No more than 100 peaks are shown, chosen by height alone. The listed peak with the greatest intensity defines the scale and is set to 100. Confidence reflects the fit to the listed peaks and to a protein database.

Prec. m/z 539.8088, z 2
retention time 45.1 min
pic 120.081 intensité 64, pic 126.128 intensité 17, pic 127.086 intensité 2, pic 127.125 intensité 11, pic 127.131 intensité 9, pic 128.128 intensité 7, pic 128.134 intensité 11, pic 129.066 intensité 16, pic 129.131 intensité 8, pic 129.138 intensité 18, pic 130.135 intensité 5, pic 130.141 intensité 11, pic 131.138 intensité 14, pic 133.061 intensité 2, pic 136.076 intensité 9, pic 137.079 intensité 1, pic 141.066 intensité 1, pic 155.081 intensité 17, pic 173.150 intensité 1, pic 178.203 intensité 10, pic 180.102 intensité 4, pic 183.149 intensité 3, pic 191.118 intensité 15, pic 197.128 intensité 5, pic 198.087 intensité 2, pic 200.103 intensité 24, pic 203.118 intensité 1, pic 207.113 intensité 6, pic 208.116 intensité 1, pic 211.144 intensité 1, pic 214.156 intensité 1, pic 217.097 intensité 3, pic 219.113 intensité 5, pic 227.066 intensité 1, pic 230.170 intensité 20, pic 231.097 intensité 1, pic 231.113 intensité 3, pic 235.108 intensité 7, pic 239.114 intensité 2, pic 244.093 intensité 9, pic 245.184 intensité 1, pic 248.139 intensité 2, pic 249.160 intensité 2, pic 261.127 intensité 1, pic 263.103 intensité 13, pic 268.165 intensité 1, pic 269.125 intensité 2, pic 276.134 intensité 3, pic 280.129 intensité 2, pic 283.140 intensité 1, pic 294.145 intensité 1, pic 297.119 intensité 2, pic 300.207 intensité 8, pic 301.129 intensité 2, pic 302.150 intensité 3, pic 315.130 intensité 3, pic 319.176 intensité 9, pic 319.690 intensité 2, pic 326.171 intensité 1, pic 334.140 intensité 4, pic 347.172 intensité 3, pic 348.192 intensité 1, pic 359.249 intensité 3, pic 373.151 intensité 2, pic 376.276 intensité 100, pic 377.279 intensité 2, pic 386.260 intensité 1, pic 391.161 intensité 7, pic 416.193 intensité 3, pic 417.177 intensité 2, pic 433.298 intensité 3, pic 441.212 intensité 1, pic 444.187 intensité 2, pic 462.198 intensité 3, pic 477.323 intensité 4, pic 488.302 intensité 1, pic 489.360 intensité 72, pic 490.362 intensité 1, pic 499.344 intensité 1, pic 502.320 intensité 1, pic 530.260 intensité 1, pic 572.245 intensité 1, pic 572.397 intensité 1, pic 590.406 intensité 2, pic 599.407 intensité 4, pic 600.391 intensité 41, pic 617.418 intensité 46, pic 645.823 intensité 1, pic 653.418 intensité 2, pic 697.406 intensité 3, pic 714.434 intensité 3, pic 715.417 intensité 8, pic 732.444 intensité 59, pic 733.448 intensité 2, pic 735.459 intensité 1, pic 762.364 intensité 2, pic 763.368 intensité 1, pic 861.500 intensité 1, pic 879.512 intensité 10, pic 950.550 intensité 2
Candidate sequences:
1) AGAFDQLK[TMT6plex] (near certain, 99%)
Modified residues: a TMT 6/10/11-plex tag on K8; Molecular formula: C46[13C]4H80N11[15N]O14; Monoisotopic mass: 1077.6021 Da; Matched intensity: 81%; Backbone bonds with an ion: 6 of 7
Peak labels: 120.081 is immonium F, 126.128 is tag reporter, 127.125 is tag reporter, 127.131 is tag reporter, 128.128 is tag reporter, 128.134 is tag reporter, 129.066 is int GA, 129.131 is tag reporter, 129.138 is tag reporter, 130.135 is tag reporter, 130.141 is tag reporter, 131.138 is tag reporter, 191.118 is int AF-28, 200.103 is b3, 219.113 is int AF, 230.170 is tag ion, 235.108 is int FD-28, 244.093 is int DQ, 263.103 is int FD, 276.134 is int GAF, 319.176 is a4, 334.140 is int AFD, 347.172 is b4, 359.249 is y1-17, 376.276 is y1, 377.279 is y1 iso1, 391.161 is int FDQ, 444.187 is b5-18, 462.198 is b5, 489.360 is y2, 490.362 is y2 iso1, 572.245 is b6-18, 599.407 is y3-18, 600.391 is y3-17, 617.418 is y3, 714.434 is y4-18, 715.417 is y4-17, 732.444 is y4, 733.448 is y4 iso1, 861.500 is y5-18, 879.512 is y5, 950.550 is y6

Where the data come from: Organism of origin: Mus musculus. The sample: run type: fraction series; material: liver; genotype: Hlcs floxed; time: 24 h fasted; tmt mix: eGFP-injected control and iCre-injected Hlcs liver knockout; fraction: 17. The protein sample was treated with trypsin for digestion. Mass spectrometer: Orbitrap Fusion Lumos. Fragmentation method: HCD.